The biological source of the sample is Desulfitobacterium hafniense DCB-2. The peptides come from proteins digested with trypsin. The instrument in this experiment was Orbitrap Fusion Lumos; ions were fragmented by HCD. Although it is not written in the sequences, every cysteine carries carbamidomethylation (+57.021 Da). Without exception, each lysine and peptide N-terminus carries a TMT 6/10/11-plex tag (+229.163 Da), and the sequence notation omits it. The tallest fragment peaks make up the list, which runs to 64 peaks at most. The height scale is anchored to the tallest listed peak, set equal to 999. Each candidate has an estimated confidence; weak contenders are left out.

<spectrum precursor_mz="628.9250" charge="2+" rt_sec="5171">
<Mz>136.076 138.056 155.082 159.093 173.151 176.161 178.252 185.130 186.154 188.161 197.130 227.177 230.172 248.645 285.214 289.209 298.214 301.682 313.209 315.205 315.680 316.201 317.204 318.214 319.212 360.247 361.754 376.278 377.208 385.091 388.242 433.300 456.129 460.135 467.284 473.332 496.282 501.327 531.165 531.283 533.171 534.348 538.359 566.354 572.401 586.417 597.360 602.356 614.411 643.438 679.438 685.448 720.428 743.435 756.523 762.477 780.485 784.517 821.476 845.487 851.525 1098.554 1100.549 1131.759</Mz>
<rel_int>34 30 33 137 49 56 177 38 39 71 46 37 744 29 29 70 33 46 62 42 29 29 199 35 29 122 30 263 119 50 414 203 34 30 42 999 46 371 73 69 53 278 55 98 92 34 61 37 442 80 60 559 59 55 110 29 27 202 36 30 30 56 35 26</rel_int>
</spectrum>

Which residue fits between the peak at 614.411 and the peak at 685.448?
A gap of 71.037 fits alanine (A), residue mass 71.037.

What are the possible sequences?
SAILAVPK (99%)

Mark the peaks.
{"y2": 473.332, "cleaved tag": 230.172, "b5": 685.448, "b4": 614.411, "b2": 388.242, "b3": 501.327, "y1": 376.278, "b6": 784.517, "b1": 317.204, "a2": 360.247, "y5": 756.523, "y3": 572.401, "y4": 643.438, "a1": 289.209, "VP internal": 197.130, "AI internal": 185.130, "IL internal": 227.177, "a4": 586.417, "AIL internal": 298.214}

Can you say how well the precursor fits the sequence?
With a calculated m/z of 628.9208, the error comes to +6.8 ppm.

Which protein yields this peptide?
Ectoine/hydroxyectoine ABC transporter, permease protein EhuC (Dhaf_0747, B8FW25), residues 104 to 111.